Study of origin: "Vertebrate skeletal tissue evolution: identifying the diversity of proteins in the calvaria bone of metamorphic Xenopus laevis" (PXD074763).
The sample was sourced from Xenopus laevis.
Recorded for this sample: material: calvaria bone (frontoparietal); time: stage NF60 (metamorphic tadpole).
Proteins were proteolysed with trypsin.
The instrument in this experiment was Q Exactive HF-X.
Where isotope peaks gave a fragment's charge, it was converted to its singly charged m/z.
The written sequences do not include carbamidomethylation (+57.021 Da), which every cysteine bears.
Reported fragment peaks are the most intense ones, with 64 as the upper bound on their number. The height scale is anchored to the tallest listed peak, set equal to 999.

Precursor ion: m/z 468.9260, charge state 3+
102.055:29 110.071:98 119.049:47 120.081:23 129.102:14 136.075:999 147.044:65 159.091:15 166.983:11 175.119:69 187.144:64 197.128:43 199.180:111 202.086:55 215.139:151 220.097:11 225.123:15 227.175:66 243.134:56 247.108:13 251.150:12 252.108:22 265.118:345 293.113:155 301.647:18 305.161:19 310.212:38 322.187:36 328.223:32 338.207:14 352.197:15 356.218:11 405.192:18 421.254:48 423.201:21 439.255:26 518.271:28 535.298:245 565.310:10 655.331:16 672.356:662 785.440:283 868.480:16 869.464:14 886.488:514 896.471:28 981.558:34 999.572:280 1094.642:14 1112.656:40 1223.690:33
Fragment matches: 175.119 = y1 | 322.187 = y2 | 421.254 = y3 | 535.298 = y4 | 672.356 = y5 | 785.440 = y6 | 886.488 = y7 | 999.572 = y8 | 1112.656 = y9 | 293.113 = b2 | 305.161 = y2-17 | 518.271 = y4-17 | 655.331 = y5-17 | 868.480 = y7-18 | 869.464 = y7-17 | 981.558 = y8-18 | 1094.642 = y9-18 | 1223.690 = y10-18 | 265.118 = a2 | 187.144 = int(LT-28) | 197.128 = int(LT-18) | 199.180 = int(IL-28) | 215.139 = int(LT) | 225.123 = int(EI-18) | 227.175 = int(IL) | 243.134 = int(EI) | 251.150 = int(LH) | 252.108 = int(HN) | 310.212 = int(ILT-18) | 328.223 = int(ILT) | 338.207 = int(EIL-18) | 352.197 = int(TLH) | 356.218 = int(EIL) | 102.055 = imm(E) | 110.071 = imm(H) | 120.081 = imm(F) | 136.075 = imm(Y)
Best hit: YEILTLHNVFR (99%)
Modified residues: none
Elemental formula: C66H101N17O17
Calculated mass: 1403.7561 Da
Bond coverage: 9 of 10
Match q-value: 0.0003
Precursor neutral mass: 1403.756 Da